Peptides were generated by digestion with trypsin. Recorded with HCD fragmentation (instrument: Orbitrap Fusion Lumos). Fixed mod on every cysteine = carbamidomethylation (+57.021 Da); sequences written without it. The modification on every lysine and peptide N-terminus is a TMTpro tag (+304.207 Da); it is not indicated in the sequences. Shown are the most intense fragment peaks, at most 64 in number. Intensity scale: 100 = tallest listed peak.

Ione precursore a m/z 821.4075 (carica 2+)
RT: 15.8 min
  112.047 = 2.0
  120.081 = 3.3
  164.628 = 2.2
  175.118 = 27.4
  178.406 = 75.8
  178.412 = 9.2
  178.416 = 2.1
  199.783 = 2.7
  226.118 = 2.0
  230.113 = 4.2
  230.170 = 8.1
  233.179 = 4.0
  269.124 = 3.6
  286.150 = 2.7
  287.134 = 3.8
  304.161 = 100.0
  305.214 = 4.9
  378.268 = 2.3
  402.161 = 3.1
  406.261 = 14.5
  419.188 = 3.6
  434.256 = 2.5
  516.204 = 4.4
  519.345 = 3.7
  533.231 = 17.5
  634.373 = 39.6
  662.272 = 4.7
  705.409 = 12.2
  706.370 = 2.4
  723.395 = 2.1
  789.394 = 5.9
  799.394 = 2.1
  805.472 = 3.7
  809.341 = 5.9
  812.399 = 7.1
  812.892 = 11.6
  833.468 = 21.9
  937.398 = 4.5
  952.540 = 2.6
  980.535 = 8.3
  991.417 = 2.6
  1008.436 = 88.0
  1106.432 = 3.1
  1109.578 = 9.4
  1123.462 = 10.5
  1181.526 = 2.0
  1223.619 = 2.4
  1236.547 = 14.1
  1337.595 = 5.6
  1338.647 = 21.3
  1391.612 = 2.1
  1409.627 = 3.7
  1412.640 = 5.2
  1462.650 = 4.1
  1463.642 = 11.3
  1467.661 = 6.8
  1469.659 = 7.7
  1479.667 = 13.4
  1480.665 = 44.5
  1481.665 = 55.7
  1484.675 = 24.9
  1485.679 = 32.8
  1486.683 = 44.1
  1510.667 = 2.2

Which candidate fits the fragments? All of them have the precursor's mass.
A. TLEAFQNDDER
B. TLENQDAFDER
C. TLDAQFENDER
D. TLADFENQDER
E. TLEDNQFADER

Result: C, TLDAQFENDER. The counts of b and y ions that match are 9 for A, 9 for B, 19 for C, 11 for D and 9 for E.

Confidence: firm
What each peak is:
304.16	y2
1008.44	y8
634.37	b3
175.12	y1
833.47	b5
1338.65	b9
533.23	y4
406.26	b1
1236.55	y10
705.41	b4
812.89	p-17(2+)
1123.46	y9
1109.58	b7
980.54	b6
812.40	p-18(2+)
809.34	y6
305.21	intact tag
662.27	y5
937.40	y7
516.20	y4-17
287.13	y2-17
519.35	b2
805.47	a5
419.19	y3
120.08	imm(F)
402.16	y3-17
1106.43	y9-17
286.15	y2-18
952.54	a6
991.42	y8-17
1223.62	b8
378.27	a1